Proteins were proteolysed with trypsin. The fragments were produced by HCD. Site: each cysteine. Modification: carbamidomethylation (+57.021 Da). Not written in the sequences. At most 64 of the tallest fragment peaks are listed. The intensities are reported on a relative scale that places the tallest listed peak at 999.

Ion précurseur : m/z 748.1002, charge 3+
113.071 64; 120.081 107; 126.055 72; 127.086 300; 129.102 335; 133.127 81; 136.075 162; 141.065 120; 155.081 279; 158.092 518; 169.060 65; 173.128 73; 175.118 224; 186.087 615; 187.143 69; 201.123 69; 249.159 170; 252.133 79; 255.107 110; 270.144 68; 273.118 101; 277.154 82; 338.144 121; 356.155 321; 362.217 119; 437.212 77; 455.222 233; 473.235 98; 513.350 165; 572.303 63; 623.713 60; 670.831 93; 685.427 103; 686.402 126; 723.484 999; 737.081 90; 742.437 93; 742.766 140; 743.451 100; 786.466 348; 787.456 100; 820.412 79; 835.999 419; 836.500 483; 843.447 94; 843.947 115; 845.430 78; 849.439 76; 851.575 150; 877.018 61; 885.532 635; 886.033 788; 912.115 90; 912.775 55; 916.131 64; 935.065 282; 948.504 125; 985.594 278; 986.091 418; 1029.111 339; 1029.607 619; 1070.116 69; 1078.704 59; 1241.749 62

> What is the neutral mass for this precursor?
It is 2241.279 Da, since (m/z − 1.00728) × 3 gives that value.

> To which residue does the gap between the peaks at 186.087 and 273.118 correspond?
Gap: 87.031 | Match: serine (S) | Residue mass: 87.032

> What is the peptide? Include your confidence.
NASTVVVSDKYNLKPIPLKR
Match probability: 99%

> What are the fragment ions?
- Imm-Y, 136.075
- a2, 158.092
- b2-NH3, 169.060
- TV-CO internal, 173.128
- y1, 175.118
- b2, 186.087
- TV internal, 201.123
- b3-H2O, 255.107
- b3, 273.118
- b4-H2O, 356.155
- b5-H2O, 455.222
- b5, 473.235
- y4, 513.350
- b6, 572.303
- y11++, 685.427
- y18+++, 686.402
- y6, 723.484
- y13++, 786.466
- y14++, 835.999
- y14++ M+1, 836.500
- y7, 851.575
- y15-NH3++, 877.018
- y15++, 885.532
- y15++ M+1, 886.033
- y16++, 935.065
- y17++, 985.594
- y17++ M+1, 986.091
- y18++, 1029.111
- y18++ M+1, 1029.607
- y9, 1078.704